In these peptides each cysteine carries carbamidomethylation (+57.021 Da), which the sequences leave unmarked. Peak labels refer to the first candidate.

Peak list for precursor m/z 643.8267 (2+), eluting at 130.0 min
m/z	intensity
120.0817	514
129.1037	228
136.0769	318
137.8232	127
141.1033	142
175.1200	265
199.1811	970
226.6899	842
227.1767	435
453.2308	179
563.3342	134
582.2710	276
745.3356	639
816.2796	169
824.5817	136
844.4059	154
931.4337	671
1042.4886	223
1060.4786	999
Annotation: 175.1200 is y1, 453.2308 is y3, 582.2710 is y4, 745.3356 is y5, 844.4059 is y6, 931.4337 is y7, 1060.4786 is y8, 227.1767 is b2, 199.1811 is a2, 120.0817 is imm F, 136.0769 is imm Y
Top hit: LLESVYEMFR, 99%
Theoretical neutral mass: 1285.6377 Da | Error: +0.9 ppm | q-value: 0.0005 | Source protein: DNA-dependent protein kinase catalytic subunit (PRKDC, P78527) | Species: Homo sapiens | Observed mass: 1285.639 Da | Termini: one end was not made by the enzyme | Order not shown by the fragments: M8-F9

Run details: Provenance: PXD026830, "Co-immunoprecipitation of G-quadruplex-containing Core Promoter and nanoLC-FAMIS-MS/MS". Source organism: Homo sapiens. Conditions of this sample: strain: HEK293T; material: nuclear extract; extract: pull-down with biotinylated G4-containing core promoter DNA; treatment: TMPyP4; dose: 20 µM. The sample was digested using trypsin. The instrument was Orbitrap Exploris 480, and the fragmentation method was HCD.